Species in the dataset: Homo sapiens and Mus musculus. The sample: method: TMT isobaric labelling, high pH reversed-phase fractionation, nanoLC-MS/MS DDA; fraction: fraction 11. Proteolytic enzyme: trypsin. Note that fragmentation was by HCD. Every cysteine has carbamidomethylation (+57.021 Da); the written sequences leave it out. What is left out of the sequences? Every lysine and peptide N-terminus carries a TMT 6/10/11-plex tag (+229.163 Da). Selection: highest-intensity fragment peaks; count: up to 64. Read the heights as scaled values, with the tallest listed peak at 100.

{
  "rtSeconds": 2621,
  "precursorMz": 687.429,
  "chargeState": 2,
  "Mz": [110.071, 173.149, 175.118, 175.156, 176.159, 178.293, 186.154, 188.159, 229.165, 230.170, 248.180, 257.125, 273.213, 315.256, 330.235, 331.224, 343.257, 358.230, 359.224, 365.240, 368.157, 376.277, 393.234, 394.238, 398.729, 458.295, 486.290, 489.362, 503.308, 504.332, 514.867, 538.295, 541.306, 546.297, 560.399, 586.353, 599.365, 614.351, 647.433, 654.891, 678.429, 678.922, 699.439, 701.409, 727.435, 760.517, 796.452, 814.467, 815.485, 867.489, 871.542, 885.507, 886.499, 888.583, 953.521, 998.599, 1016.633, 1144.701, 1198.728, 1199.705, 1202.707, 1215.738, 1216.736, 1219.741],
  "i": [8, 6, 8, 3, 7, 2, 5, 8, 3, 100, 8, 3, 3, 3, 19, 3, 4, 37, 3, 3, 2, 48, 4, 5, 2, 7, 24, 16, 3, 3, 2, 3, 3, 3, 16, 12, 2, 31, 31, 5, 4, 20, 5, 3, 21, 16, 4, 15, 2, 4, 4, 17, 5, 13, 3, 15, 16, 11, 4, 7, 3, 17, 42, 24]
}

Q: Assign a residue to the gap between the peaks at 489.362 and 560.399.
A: Peak-to-peak difference 71.037; matches alanine (A), residue mass 71.037.

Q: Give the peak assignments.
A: intact tag = 230.17, int QQ = 257.13, a1 = 330.24, b1 = 358.23, y1 = 376.28, a2 = 458.30, b2 = 486.29, y2 = 489.36, y3 = 560.40, a3 = 586.35, b3 = 614.35, y4 = 647.43, p-H2O^2+ = 678.43, p-NH3^2+ = 678.92, a4 = 699.44, b4 = 727.44, y5 = 760.52, b5-H2O = 796.45, b5 = 814.47, b6-H2O = 867.49, y6-NH3 = 871.54, b6 = 885.51, y6 = 888.58, b7 = 998.60, y7 = 1016.63

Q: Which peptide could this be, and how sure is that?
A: QQQLSALK
Chance of being right: 99%

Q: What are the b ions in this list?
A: b1, b2, b3, b4, b5, b6 and b7.

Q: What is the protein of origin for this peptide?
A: Myosin-10 (MYH10, P35580, Homo sapiens), residues 810 to 817; number of other genes with the same peptide: 1.

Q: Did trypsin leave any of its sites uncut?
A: No, none.

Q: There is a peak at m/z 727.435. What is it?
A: The identity of the m/z 727.435 peak is b4: the first 4 residues (QQQL), charge 1+.